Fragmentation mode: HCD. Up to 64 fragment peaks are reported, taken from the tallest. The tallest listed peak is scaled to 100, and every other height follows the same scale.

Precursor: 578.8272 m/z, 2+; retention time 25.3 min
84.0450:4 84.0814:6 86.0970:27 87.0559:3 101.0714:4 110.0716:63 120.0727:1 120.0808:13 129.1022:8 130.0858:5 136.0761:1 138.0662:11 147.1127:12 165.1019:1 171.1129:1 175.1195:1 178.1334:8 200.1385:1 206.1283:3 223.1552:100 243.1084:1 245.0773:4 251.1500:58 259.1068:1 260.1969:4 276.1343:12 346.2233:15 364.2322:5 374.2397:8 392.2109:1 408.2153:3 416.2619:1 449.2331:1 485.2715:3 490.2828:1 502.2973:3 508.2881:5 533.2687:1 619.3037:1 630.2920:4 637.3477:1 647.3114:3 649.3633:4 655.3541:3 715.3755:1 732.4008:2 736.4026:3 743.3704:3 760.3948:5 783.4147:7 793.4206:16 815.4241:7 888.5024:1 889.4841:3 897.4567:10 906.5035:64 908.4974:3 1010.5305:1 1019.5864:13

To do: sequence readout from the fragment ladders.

Since the precursor at m/z 578.8272 has charge 2+, its neutral mass is 1155.640 Da.

y series | from C-terminus | start H2O + H+ (19.018):
y1 147.1127: +128.0949 = K
y2 260.1969: +113.0842 = L/I
y3 374.2397: +114.0428 = N
y4 502.2973: +128.0576 = Q
y5 649.3633: +147.0660 = F
y6 736.4026: +87.0393 = S
y7 793.4206: +57.0180 = G
y8 906.5035: +113.0829 = L/I
y9 1019.5864: +113.0829 = L/I
MH+ exceeds the last y ion by 137.06, corresponding to H

With a proton (1.007) as the starting point, the b ladder from the N-terminus reads:
b2 251.1500: +250.1427 = a gap that may be H + L/I (this step gives no order)
b3 364.2322: +113.0822 = L/I
b5 508.2881: +144.0559 = a gap that may be G + S (this step gives no order)
b6 655.3541: +147.0660 = F
b7 783.4147: +128.0606 = Q
b8 897.4567: +114.0420 = N
The whole peptide (MH+ - H2O) lies 241.18 above the last b ion, matching a gap that may be K + L/I (this step gives no order)

The matched peptide reads HILGSFQNIK and has a calculated mass of 1155.640 Da. The mass differences alone cannot distinguish L from I.

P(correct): 99%
Peak identities: 147.11 y1; 260.20 y2; 374.24 y3; 502.30 y4; 649.36 y5; 736.40 y6; 793.42 y7; 906.50 y8; 1019.59 y9; 251.15 b2; 364.23 b3; 508.29 b5; 655.35 b6; 783.41 b7; 392.21 b7++; 897.46 b8; 449.23 b8++; 129.10 y1-H2O; 130.09 y1-NH3; 485.27 y4-NH3; 889.48 y8-NH3; 346.22 b3-H2O; 637.35 b6-H2O; 223.16 a2; 171.11 LG internal; 243.11 QN internal; 276.13 FQ internal; 84.05 immonium Q-NH3; 84.08 immonium K-NH3; 86.10 immonium L/I; 87.06 immonium N; 101.07 immonium Q; 110.07 immonium H; 120.08 immonium F